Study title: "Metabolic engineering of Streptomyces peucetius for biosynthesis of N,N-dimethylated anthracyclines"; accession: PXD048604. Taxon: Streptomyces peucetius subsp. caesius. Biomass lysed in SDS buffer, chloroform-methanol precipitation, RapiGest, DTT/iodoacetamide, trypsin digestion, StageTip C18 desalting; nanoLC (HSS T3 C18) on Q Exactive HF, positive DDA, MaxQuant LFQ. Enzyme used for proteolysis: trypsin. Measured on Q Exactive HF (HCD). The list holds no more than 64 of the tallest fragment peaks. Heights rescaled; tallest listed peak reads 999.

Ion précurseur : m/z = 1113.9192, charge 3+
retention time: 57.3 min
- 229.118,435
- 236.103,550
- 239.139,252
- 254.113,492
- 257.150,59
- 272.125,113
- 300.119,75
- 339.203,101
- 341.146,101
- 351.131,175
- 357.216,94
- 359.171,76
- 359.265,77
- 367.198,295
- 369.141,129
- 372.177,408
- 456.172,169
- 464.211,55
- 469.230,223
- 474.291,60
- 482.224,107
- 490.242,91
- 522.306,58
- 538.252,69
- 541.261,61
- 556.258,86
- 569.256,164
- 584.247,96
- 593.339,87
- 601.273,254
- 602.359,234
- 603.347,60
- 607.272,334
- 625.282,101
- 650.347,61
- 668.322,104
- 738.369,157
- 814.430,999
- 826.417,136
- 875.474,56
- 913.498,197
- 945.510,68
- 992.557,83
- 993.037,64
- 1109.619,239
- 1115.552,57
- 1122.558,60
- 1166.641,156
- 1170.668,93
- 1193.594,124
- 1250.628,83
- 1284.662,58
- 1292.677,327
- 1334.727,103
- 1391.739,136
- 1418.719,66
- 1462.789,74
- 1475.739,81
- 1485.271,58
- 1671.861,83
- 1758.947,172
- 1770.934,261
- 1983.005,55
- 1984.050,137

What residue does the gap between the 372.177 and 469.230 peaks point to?
The peaks are 97.053 apart, matching proline (P) with residue mass 97.053.

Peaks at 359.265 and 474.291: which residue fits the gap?
For a gap of 115.026, the match is aspartate (D), with residue mass 115.027.

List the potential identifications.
{"[Acetyl]-TIDPSSIPNFGGQPKPQAAGPAGPVVPDQDLVK": "99%"}

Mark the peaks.
229.118: internal ID
239.139: b(2)-18
254.113: internal PSS-18
257.150: b(2)
272.125: internal PSS
300.119: internal DPS
341.146: internal PDQ
359.171: internal PNF
359.265: y(3)
372.177: b(3)
456.172: internal PDQD
469.230: b(4)
474.291: y(4)
522.306: internal PKPQA
538.252: b(5)-18
556.258: b(5)
569.256: internal PDQDL
593.339: internal PKPQAA
601.273: internal PNFGGQ
625.282: b(6)-18
668.322: internal PDQDLV
738.369: b(7)-18
814.430: y(7)
913.498: y(8)
1109.619: y(10)
1166.641: y(11)
1292.677: y(26)^2+
1334.727: y(13)
1462.789: y(15)
1758.947: y(18)